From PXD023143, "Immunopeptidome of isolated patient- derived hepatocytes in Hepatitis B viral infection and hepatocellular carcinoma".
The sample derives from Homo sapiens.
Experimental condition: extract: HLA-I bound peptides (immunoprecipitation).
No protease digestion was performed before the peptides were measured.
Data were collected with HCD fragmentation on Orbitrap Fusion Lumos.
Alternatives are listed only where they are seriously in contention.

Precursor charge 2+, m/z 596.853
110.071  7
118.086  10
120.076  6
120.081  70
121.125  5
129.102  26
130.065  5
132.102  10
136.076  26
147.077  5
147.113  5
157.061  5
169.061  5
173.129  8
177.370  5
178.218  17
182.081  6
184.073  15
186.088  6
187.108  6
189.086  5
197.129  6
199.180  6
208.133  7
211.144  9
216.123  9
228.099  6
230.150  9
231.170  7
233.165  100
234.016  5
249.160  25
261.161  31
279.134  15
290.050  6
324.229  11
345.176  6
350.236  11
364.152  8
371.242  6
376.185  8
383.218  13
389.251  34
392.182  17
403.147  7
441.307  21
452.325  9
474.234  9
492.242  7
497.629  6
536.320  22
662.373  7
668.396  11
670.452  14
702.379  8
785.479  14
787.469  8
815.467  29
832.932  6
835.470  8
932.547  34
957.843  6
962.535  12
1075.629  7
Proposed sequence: FLFDTKPLIV
Confidence: 99%
Modifications: none | Matched intensity: 43% | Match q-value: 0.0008 | Measured neutral mass: 1191.691 Da | Order not fixed by the main ion series: F1-L2, T5-K6, P7-L8
Ions assigned: 118.086 [y1], 120.081 [Imm-F], 231.170 [y2], 233.165 [a2], 261.161 [b2], 324.229 [int(PLI)], 345.176 [int(DTK)], 364.152 [int(FDT)], 376.185 [int(LFD)], 441.307 [y4], 452.325 [int(KPLI)], 492.242 [int(FDTK)], 670.452 [y6], 785.479 [y7], 932.547 [y8], 962.535 [b8], 1075.629 [b9]